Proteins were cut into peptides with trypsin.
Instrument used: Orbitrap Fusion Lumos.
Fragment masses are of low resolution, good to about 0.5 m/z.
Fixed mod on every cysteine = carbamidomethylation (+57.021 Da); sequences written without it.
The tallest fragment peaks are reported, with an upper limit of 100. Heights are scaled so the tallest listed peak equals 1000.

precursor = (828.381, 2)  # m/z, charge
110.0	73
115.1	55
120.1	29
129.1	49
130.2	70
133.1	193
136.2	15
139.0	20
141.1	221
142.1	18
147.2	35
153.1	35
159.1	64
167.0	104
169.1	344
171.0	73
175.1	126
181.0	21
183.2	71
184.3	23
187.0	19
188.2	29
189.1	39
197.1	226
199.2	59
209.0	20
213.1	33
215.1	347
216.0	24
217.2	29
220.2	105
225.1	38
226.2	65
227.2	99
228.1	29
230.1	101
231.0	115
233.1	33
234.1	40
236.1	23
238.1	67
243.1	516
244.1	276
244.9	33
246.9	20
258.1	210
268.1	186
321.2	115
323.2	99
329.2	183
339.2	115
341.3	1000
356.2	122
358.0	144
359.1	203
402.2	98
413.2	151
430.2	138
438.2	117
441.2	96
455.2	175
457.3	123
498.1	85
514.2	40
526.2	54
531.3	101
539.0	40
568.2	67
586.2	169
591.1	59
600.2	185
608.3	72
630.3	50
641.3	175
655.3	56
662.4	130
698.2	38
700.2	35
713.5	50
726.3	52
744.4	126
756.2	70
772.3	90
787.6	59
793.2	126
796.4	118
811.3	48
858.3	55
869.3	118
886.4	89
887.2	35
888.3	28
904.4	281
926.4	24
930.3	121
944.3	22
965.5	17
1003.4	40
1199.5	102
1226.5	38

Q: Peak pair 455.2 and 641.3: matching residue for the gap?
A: The observed gap, 186.1, agrees with the residue mass of tryptophan (W), 186.1.

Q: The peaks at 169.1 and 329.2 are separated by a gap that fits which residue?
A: The peaks are 160.1 apart, matching cysteine (C) with carbamidomethylation with residue mass 160.0.

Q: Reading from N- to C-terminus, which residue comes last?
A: K, that is, lysine.

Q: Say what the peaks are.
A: {"341.3": "y3", "169.1": "b2", "141.1": "a2", "329.2": "b3", "641.3": "y5", "455.2": "y4", "413.2": "b4-NH3", "430.2": "b4", "744.4": "y12++", "793.2": "y13++", "227.2": "y2-NH3", "323.2": "y3-H2O", "402.2": "a4", "130.2": "y1-NH3", "226.2": "y2-H2O", "159.1": "immonium W", "129.1": "y1-H2O", "147.2": "y1"}

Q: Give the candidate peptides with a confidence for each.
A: APCTPEMLDWNPPK 99%

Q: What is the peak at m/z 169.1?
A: It is b2 at m/z 169.1: the first 2 residues (AP), charge 1+.

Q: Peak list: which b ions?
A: b2, b3 and b4.

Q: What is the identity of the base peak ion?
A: That peak, m/z 341.3, is y3: the last 3 residues (PPK), charge 1+.